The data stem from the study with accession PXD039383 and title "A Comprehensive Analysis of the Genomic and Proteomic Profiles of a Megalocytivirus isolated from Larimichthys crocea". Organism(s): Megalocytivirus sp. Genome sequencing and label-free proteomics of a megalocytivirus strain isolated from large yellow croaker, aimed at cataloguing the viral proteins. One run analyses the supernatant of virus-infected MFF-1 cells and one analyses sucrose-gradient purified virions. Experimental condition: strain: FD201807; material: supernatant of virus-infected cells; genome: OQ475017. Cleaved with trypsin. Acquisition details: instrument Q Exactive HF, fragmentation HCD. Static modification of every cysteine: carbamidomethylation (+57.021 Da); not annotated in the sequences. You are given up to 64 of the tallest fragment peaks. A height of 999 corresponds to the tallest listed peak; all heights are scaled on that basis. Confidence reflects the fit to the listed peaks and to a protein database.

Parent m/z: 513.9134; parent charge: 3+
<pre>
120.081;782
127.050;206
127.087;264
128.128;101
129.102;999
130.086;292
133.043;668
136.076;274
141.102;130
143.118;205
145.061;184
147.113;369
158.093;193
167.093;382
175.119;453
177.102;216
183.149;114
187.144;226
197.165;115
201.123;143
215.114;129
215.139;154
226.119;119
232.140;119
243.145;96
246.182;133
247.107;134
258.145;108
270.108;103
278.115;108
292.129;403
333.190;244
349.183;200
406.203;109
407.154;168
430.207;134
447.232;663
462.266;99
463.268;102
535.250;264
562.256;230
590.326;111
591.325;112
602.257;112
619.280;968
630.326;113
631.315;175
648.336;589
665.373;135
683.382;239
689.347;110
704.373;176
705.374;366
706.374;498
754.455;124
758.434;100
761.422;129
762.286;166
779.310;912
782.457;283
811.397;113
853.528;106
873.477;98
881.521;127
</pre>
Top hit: unknown